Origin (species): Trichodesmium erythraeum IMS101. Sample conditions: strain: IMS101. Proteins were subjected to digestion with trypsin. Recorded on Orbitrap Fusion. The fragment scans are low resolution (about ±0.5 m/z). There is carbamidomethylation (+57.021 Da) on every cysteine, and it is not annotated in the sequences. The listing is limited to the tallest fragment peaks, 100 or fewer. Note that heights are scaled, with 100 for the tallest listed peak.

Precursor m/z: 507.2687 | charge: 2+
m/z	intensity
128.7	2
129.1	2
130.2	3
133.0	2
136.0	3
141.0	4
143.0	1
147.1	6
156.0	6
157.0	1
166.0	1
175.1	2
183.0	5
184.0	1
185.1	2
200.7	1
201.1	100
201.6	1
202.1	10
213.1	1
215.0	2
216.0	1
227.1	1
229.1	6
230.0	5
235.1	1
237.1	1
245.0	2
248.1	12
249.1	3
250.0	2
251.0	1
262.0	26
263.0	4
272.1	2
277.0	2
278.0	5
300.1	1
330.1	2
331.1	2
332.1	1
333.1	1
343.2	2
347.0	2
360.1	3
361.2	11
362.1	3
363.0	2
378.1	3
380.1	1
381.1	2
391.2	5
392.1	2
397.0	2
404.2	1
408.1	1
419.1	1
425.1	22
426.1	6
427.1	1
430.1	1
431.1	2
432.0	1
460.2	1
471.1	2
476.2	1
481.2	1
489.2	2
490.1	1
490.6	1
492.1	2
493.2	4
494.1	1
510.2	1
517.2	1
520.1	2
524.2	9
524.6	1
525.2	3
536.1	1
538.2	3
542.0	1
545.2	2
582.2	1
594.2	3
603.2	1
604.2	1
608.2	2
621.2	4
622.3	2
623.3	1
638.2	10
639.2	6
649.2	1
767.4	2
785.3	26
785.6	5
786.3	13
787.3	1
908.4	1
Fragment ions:
147.1: y1 +K
248.1: y2 +T
361.2: y3 +L
524.2: y4 +Y
638.2: y5 +N
785.3: y6 +F
229.1: b2 +DI
343.2: y3-H2O
621.2: y5-NH3
767.4: y6-H2O
201.1: a2
136.0: Imm-Y
362.1: y3 iso1
622.3: y5-NH3 iso1
Assignment: DIFNYLTK
Assignment confidence: 99%
Matched intensity: 45%; Cleavages seen: 6 of 7; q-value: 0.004; Protein match: Methyltransferase type 11 (Tery_1357, Q116A4); Species: Trichodesmium erythraeum; Observed mass: 1012.523 Da